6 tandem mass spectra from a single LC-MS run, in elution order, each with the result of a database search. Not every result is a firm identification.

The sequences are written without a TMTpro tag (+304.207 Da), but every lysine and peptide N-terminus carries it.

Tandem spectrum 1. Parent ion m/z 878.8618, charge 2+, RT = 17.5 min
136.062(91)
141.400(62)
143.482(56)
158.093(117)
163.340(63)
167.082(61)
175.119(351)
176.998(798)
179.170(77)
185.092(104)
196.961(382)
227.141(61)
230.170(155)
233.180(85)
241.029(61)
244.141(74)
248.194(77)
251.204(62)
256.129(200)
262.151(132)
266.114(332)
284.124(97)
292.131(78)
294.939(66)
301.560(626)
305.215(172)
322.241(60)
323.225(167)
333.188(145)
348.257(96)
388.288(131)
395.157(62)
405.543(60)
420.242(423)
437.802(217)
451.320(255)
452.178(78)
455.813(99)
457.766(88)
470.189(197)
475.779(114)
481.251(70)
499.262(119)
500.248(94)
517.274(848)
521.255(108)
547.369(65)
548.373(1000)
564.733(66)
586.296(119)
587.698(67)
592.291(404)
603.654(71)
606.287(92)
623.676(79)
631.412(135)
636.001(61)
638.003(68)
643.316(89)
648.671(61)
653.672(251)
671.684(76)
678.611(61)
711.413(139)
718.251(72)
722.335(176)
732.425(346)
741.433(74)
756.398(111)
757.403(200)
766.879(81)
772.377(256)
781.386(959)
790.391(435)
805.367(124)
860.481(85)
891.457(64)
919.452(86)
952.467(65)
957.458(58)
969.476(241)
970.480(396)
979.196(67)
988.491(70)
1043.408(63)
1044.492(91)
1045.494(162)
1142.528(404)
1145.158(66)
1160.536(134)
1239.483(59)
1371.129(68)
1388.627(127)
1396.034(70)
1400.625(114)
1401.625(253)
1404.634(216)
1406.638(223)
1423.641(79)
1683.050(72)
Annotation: 175.119 [y1], 262.151 [y2], 333.188 [y3], 517.274 [y5], 420.242 [b1], 592.291 [b3], 158.093 [y1-NH3], 244.141 [y2-H2O], 499.262 [y5-H2O], 500.248 [y5-NH3], 586.296 [y6-H3PO4], 643.316 [y7-H3PO4], 756.398 [y8-H3PO4], 805.367 [b6-H3PO4], 305.215 [tag ion]
Likeliest peptide: DGDS[+79.9663]GSLGS[+79.9663]PSASR (about even); DGDSGS[+79.9663]LGS[+79.9663]PSASR (about even)
Protein match: Sphingomyelin phosphodiesterase 3 (Smpd3, Q9JJY3)

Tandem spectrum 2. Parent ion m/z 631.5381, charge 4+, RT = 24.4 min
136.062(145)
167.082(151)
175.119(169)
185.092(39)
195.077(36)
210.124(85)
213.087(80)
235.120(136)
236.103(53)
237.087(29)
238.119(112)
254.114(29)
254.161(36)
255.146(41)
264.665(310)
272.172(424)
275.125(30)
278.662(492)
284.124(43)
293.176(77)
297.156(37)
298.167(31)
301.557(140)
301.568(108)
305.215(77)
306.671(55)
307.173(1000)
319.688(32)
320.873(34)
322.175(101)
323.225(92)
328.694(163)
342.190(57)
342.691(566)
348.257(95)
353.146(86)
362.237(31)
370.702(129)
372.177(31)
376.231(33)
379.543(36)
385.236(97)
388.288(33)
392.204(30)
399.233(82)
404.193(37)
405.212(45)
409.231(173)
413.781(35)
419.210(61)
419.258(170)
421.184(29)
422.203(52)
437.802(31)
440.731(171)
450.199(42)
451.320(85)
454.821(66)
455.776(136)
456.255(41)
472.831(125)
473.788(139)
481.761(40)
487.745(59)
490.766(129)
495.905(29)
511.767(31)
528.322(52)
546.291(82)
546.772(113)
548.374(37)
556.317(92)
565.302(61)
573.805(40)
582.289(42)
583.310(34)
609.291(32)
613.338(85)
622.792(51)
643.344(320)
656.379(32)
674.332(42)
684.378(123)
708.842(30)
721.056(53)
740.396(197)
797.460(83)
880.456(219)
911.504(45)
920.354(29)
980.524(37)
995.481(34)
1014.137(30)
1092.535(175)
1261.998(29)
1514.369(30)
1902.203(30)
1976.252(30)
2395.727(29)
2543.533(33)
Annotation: 175.119 [y1], 272.172 [y2], 409.231 [y3], 546.291 [y4], 643.344 [y5], 322.175 [y5²⁺], 740.396 [y6], 370.702 [y6²⁺], 421.184 [y11³⁺], 450.199 [y12³⁺], 362.237 [b1], 419.258 [b2], 556.317 [b3], 278.662 [b3²⁺], 613.338 [b4], 307.173 [b4²⁺], 684.378 [b5], 342.691 [b5²⁺], 797.460 [b6], 399.233 [b6²⁺], 911.504 [b7], 456.255 [b7²⁺], 254.161 [y2-H2O], 255.146 [y2-NH3], 392.204 [y3-NH3], 405.212 [y7-H3PO4²⁺], 880.456 [y8-H3PO4], 440.731 [y8-H3PO4²⁺], 995.481 [y9-H3PO4], 1092.535 [y10-H3PO4], 546.772 [y10-H3PO4²⁺], 582.289 [y11-H3PO4²⁺], 674.332 [y13-H3PO4²⁺], 298.167 [b4-H2O²⁺], 980.524 [b8-H3PO4], 490.766 [b8-H3PO4²⁺], 622.792 [b10-H2O²⁺], 528.322 [a3], 656.379 [a5], 167.082 [internal PS-H2O], 185.092 [internal PS], 213.087 [internal PD], 235.120 [internal PH], 275.125 [internal HH], 284.124 [internal APD], 372.177 [internal PHH], 305.215 [tag ion]
Likeliest peptide: GGHGAINS[+79.9663]PSAPDAS[+79.9663]PPHHPR (almost certain)
Modified residues: phosphorylation on S8 and phosphorylation on S15 | Molecular formula: C95[13C]7H158N32[15N]2O37P2 | Matched intensity: 65% | Backbone bonds with an ion: 15 of 20 | Protein match: non-specific serine/threonine protein kinase (Lmtk3, A0A3B2WCD2)

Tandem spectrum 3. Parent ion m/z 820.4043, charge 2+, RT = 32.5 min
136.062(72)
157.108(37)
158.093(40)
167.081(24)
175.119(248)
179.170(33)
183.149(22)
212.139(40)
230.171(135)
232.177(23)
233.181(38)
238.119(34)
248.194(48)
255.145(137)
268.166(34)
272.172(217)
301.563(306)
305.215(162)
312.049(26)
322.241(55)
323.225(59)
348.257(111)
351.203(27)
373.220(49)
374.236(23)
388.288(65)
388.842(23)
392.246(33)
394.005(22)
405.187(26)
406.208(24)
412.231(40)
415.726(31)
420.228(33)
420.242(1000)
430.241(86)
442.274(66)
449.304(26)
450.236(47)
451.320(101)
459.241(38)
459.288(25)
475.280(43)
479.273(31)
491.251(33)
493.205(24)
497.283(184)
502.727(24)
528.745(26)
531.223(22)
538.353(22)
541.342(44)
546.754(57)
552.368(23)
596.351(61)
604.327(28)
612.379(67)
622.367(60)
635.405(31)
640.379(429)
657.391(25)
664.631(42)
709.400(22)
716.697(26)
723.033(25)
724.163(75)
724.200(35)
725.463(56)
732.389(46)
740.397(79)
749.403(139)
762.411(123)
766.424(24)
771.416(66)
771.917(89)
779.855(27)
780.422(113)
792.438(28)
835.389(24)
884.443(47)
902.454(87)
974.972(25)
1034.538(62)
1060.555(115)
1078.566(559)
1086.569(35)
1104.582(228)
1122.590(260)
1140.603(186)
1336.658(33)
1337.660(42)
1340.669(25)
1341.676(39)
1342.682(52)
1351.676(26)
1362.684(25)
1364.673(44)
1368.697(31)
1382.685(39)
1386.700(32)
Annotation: 175.119 [y1], 272.172 [y2], 373.220 [y3], 430.241 [y4], 640.379 [y6], 420.242 [b1], 604.327 [b3], 732.389 [b4], 157.108 [y1-H2O], 158.093 [y1-NH3], 255.145 [y2-NH3], 412.231 [y4-H2O], 622.367 [y6-H2O], 709.400 [y7-H3PO4], 1122.590 [y11-H3PO4], 902.454 [b6-H3PO4], 392.246 [a1], 771.416 [parent-H3PO4²⁺], 268.166 [internal PLG], 305.215 [tag ion], 771.917 [parent-H3PO4²⁺ isotope]
Likeliest peptide: DPSQTS[+79.9663]PLGTPR (highly likely)
Modified residues: phosphorylation on S6 | Molecular formula: C60[13C]7H112N17[15N]2O26P | Matched intensity: 40% | Backbone bonds with an ion: 8 of 11 | Protein match: Pleckstrin homology domain-containing family A member 6 (Plekha6, Q7TQG1)

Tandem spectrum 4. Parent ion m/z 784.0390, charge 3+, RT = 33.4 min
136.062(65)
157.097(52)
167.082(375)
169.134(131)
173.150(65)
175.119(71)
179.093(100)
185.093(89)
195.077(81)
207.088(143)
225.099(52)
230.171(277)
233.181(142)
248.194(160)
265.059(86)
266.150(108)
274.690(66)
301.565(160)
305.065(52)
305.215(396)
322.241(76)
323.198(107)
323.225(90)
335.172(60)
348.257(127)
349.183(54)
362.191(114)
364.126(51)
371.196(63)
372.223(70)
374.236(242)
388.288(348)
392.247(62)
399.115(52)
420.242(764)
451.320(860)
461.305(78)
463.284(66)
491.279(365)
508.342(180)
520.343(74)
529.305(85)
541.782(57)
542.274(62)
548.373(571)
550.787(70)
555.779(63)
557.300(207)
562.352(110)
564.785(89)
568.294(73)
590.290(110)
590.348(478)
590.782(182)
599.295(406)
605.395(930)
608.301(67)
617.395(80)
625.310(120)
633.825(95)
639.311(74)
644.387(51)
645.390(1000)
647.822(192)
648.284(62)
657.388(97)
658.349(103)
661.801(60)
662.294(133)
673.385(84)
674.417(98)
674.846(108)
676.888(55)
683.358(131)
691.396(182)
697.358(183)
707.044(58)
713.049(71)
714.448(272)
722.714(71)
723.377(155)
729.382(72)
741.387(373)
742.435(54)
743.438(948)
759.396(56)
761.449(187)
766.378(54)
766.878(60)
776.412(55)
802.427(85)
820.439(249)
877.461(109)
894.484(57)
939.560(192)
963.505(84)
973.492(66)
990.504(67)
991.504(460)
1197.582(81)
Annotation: 451.320 [y1], 508.342 [y2], 605.395 [y3], 420.242 [b1], 491.279 [b2], 590.348 [b3], 691.396 [b4], 820.439 [b5], 877.461 [b6], 991.504 [b7], 564.785 [b8²⁺], 648.284 [b9²⁺], 674.417 [y4-H3PO4], 761.449 [y5-H3PO4], 673.385 [b4-H2O], 802.427 [b5-H2O], 973.492 [b7-H2O], 555.779 [b8-H2O²⁺], 1197.582 [b9-H3PO4], 599.295 [b9-H3PO4²⁺], 647.822 [b10-H3PO4²⁺], 697.358 [b11-H3PO4²⁺], 392.247 [a1], 463.284 [a2], 562.352 [a3], 963.505 [a7], 364.126 [internal S[+79.9663]PV], 305.215 [tag ion]
Likeliest peptide: DAVTEGNHS[+79.9663]PVSS[+79.9663]PGK (highly likely); DAVTEGNHS[+79.9663]PVS[+79.9663]SPGK (less likely)
Modified residues: phosphorylation on S9 and phosphorylation on S13 | Molecular formula: C81[13C]14H156N22[15N]4O38P2 | Matched intensity: 41% | Backbone bonds with an ion: 12 of 15 | Protein match: A-kinase anchor protein SPHKAP (Sphkap, Q6NSW3)

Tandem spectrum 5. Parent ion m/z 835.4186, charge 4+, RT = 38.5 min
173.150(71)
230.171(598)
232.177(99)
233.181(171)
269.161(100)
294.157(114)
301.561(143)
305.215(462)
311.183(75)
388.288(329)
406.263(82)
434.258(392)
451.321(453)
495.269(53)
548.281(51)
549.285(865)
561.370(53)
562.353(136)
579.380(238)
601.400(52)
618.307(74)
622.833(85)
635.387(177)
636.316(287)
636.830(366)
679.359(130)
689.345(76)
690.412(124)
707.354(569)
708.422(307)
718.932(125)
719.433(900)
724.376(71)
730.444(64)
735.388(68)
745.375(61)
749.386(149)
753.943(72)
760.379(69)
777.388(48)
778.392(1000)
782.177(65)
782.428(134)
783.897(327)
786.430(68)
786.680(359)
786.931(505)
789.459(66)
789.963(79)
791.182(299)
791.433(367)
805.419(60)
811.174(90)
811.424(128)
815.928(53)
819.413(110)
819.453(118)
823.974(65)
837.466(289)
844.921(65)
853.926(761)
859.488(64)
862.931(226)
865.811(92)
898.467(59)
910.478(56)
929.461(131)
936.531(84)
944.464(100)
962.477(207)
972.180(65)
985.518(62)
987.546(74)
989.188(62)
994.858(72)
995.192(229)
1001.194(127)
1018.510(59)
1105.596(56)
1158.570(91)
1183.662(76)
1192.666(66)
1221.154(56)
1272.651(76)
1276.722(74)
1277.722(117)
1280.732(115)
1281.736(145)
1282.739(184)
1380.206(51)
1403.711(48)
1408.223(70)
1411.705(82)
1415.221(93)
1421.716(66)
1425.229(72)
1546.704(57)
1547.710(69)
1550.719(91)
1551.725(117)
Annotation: 451.321 [y1], 579.380 [y2], 708.422 [y3], 837.466 [y4], 635.387 [y5²⁺], 719.433 [y7²⁺], 434.258 [b1], 561.370 [y2-H2O], 562.353 [y2-NH3], 690.412 [y3-H2O], 819.453 [y4-H2O], 753.943 [y8-H3PO4²⁺], 789.459 [y9-H3PO4²⁺], 985.518 [y12-H3PO4²⁺], 618.307 [b3-NH3], 689.345 [b4-NH3], 760.379 [b5-NH3], 944.464 [b7-NH3], 406.263 [a1], 311.183 [internal PGR], 495.269 [internal PSPGR], 601.400 [internal PAK], 730.444 [internal PAKE], 859.488 [internal PAKEE], 987.546 [internal PAKEEQ], 305.215 [tag ion], 789.963 [y9-H3PO4²⁺ isotope]
Likeliest peptide: ENSAAPSPGRPQS[+79.9663]AS[+79.9663]PAKEEQK (about even); ENSAAPS[+79.9663]PGRPQSAS[+79.9663]PAKEEQK (about even)
Protein match: Paralemmin-1 (Palm, Q9Z0P4)

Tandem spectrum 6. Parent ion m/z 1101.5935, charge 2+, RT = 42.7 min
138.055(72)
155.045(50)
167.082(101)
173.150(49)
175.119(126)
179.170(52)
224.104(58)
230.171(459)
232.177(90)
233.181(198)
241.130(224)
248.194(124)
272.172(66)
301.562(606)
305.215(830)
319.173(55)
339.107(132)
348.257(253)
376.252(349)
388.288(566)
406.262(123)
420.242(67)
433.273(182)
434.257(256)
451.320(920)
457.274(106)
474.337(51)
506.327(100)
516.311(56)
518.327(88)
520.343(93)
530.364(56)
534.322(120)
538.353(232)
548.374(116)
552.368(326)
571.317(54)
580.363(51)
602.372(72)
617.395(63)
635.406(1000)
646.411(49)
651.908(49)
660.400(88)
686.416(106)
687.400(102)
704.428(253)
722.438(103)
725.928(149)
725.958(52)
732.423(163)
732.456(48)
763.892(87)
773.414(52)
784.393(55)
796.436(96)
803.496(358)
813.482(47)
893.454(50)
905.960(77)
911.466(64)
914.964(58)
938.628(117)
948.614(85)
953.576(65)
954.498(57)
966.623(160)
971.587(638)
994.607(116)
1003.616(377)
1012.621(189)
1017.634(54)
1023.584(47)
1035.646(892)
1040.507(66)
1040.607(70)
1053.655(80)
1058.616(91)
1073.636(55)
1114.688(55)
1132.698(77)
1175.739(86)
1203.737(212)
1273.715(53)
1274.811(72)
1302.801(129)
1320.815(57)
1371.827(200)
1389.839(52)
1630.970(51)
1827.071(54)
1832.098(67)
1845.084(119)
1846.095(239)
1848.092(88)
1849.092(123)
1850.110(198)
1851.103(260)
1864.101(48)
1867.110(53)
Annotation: 451.320 [y1], 538.353 [y2], 635.406 [y3], 376.252 [b1], 433.273 [b2], 534.322 [b3], 966.623 [b4], 784.393 [b9²⁺], 520.343 [y2-H2O], 617.395 [y3-H2O], 704.428 [y4-H3PO4], 803.496 [y5-H3PO4], 954.498 [y6-H2O], 971.587 [y7-H3PO4], 516.311 [b3-H2O], 948.614 [b4-H2O], 1035.646 [b5-H3PO4], 1132.698 [b6-H3PO4], 1203.737 [b7-H3PO4], 602.372 [b7-H3PO4²⁺], 1302.801 [b8-H3PO4], 651.908 [b8-H3PO4²⁺], 348.257 [a1], 506.327 [a3], 938.628 [a4], 305.215 [tag ion]
Likeliest peptide: AGTKS[+79.9663]PAVS[+79.9663]PSK (almost certain)
Modified residues: phosphorylation on S5 and phosphorylation on S9 | Molecular formula: C72[13C]21H161N17[15N]6O32P2 | Matched intensity: 46% | Backbone bonds with an ion: 7 of 11 | Protein match: Beta-adducin (Add2, Q9QYB8)

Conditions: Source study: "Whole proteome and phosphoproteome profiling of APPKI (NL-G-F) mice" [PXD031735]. organism=Mus musculus. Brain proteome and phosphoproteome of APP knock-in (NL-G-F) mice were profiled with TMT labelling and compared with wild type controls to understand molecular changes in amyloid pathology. Conditions of this sample: material: brain. Enzyme: trypsin. Fragment spectra were generated by HCD and measured on Q Exactive HF.